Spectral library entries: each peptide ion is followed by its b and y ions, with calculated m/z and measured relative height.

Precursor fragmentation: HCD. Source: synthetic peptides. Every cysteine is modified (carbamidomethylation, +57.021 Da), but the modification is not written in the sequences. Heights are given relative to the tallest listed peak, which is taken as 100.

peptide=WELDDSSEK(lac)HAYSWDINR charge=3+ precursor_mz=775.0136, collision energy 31
{145.085, 2} "y2++";
{175.119, 65} "y1";
{289.162, 29} "y2";
{316.129, 100} "b2";
{402.246, 43} "y3";
{477.227, 3} "y7++";
{517.273, 28} "y4";
{544.240, 3} "b4";
{581.275, 27} "y9++";
{650.278, 6} "b10++";
{659.267, 3} "b5";
{681.333, 7} "y10++";
{703.352, 34} "y5";
{745.855, 3} "y11++";
{789.371, 22} "y12++";
{790.384, 45} "y6";
{832.887, 41} "y13++";
{890.400, 34} "y14++";
{947.914, 61} "y15++";
{953.448, 55} "y7";
{1004.456, 74} "y16++";
{1024.485, 56} "y8";
{1068.977, 21} "y17++";
{1161.544, 44} "y9";
{1162.490, 1} "b9";
{1361.660, 11} "y10";
{1370.586, 1} "b11";
{1490.702, 2} "y11";
{1577.734, 2} "y12"

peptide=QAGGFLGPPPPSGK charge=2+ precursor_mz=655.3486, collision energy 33
{147.113, 39} "y1";
{200.103, 14} "b2";
{204.134, 7} "y2";
{257.124, 3} "b3";
{291.166, 6} "y3";
{314.146, 6} "b4";
{340.192, 7} "y7++";
{368.703, 2} "y8++";
{388.219, 22} "y4";
{461.214, 5} "b5";
{485.272, 64} "y5";
{574.298, 2} "b6";
{582.325, 81} "y6";
{631.320, 2} "b7";
{679.377, 100} "y7";
{728.373, 2} "b8";
{736.399, 97} "y8";
{825.425, 3} "b9";
{849.483, 32} "y9";
{922.478, 7} "b10";
{996.551, 9} "y10";
{1053.573, 8} "y11";
{1110.594, 33} "y12";
{1181.631, 24} "y13"

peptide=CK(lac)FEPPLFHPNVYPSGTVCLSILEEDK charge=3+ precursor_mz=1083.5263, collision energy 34
{147.113, 39} "y1";
{262.140, 63} "y2";
{391.182, 39} "y3";
{520.225, 72} "y4";
{633.309, 95} "y5";
{746.393, 37} "y6";
{833.425, 74} "y7";
{946.509, 30} "y8";
{971.961, 13} "b16++";
{1363.677, 100} "y12";
{1365.177, 88} "b23++";
{1371.178, 17} "y24++";
{1450.709, 43} "y13"

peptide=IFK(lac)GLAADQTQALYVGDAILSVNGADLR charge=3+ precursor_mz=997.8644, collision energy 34
{175.119, 59} "y1";
{261.160, 16} "b2";
{288.203, 100} "y2";
{403.230, 11} "y3";
{461.276, 35} "b3";
{531.289, 16} "y5";
{631.381, 15} "b5";
{645.331, 20} "y6";
{658.846, 40} "b12++";
{702.419, 22} "b6";
{715.388, 12} "b13++";
{744.400, 30} "y7";
{831.432, 98} "y8";
{888.483, 12} "b8";
{944.516, 98} "y9";
{1057.600, 35} "y10";
{1300.686, 75} "y13";
{1316.684, 34} "b12";
{1399.754, 26} "y14";
{1429.769, 15} "b13"

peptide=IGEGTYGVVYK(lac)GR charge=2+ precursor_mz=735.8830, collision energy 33
{171.113, 14} "b2";
{175.119, 6} "y1";
{232.140, 10} "y2";
{300.155, 6} "b3";
{357.177, 3} "b4";
{432.257, 10} "y3";
{595.320, 34} "y4";
{694.388, 50} "y5";
{793.457, 19} "y6";
{850.478, 100} "y7";
{1013.541, 60} "y8";
{1114.589, 16} "y9";
{1171.611, 35} "y10";
{1300.653, 5} "y11";
{1357.675, 22} "y12"

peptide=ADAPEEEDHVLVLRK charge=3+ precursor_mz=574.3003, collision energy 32
{147.113, 7} "y1";
{187.071, 1} "b2";
{303.214, 5} "y2";
{364.263, 4} "y6++";
{416.298, 11} "y3";
{432.793, 12} "y7++";
{490.306, 8} "y8++";
{515.366, 20} "y4";
{554.827, 7} "y9++";
{619.349, 23} "y10++";
{628.450, 45} "y5";
{683.870, 40} "y11++";
{727.519, 13} "y6";
{732.396, 100} "y12++";
{767.915, 6} "y13++";
{864.578, 12} "y7";
{979.605, 4} "y8";
{1108.647, 3} "y9";
{1237.690, 3} "y10";
{1366.733, 1} "y11"

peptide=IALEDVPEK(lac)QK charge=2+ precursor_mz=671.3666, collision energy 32
{147.113, 16} "y1";
{185.128, 76} "b2";
{275.171, 4} "y2";
{298.213, 14} "b3";
{351.195, 6} "y5++";
{475.287, 13} "y3";
{522.764, 1} "y8++";
{542.282, 7} "b5";
{604.330, 3} "y4";
{701.383, 100} "y5";
{800.451, 15} "y6";
{915.478, 28} "y7";
{1044.521, 27} "y8";
{1157.605, 18} "y9";
{1228.642, 9} "y10"

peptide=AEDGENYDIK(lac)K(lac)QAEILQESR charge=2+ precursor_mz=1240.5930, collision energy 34
{175.119, 16} "y1";
{201.087, 8} "b2";
{262.151, 38} "y2";
{316.114, 4} "b3";
{373.135, 5} "b4";
{391.194, 30} "y3";
{502.178, 10} "b5";
{519.252, 32} "y4";
{616.221, 7} "b6";
{632.336, 52} "y5";
{745.420, 32} "y6";
{779.284, 12} "b7";
{874.463, 39} "y7";
{894.311, 13} "b8";
{945.500, 45} "y8";
{1007.395, 5} "b9";
{1073.559, 70} "y9";
{1207.511, 4} "b10";
{1273.675, 100} "y10";
{1473.791, 93} "y11";
{1586.875, 32} "y12";
{1701.902, 41} "y13";
{1864.965, 13} "y14";
{1979.008, 7} "y15"

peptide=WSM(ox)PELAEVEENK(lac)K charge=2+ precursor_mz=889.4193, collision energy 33
{147.113, 26} "y1";
{347.229, 12} "y2";
{421.154, 23} "b3";
{461.272, 14} "y3";
{590.314, 14} "y4";
{679.346, 13} "y11++";
{719.357, 33} "y5";
{818.425, 27} "y6";
{947.468, 19} "y7";
{1018.505, 49} "y8";
{1131.589, 25} "y9";
{1260.632, 11} "y10";
{1357.685, 100} "y11"

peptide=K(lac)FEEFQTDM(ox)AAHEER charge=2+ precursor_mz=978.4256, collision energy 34
{175.119, 100} "y1";
{304.162, 16} "y2";
{348.192, 42} "b2";
{433.204, 12} "y3";
{477.234, 55} "b3";
{570.263, 22} "y4";
{606.277, 11} "b4";
{641.300, 13} "y5";
{1075.447, 15} "y9";
{1203.506, 13} "y10";
{1350.574, 10} "y11"

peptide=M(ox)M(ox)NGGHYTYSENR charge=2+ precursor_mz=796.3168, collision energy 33
{175.119, 35} "y1";
{289.162, 33} "y2";
{769.348, 62} "y6";
{932.411, 100} "y7";
{1069.470, 29} "y8";
{1297.556, 31} "y11"

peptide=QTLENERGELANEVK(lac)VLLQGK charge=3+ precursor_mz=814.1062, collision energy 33
{147.113, 100} "y1";
{204.134, 58} "y2";
{230.114, 45} "b2";
{332.193, 58} "y3";
{343.198, 15} "b3";
{445.277, 54} "y4";
{472.240, 14} "b4";
{558.361, 53} "y5";
{657.429, 38} "y6";
{857.545, 64} "y7";
{956.614, 20} "y8"

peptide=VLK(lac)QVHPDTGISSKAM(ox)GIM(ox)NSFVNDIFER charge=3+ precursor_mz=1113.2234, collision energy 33
{175.119, 100} "y1";
{213.160, 14} "b2";
{226.119, 14} "y3++";
{304.162, 26} "y2";
{451.230, 44} "y3";
{564.314, 65} "y4";
{679.341, 25} "y5";
{793.384, 40} "y6";
{892.452, 55} "y7";
{1039.521, 59} "y8";
{1126.553, 54} "y9";
{1223.609, 36} "b22++";
{1240.596, 44} "y10";
{1387.631, 20} "y11";
{1557.737, 21} "y13"

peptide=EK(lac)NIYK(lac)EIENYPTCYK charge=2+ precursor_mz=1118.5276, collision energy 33
{147.113, 50} "y1";
{310.176, 36} "y2";
{330.166, 71} "b2";
{444.209, 100} "b3"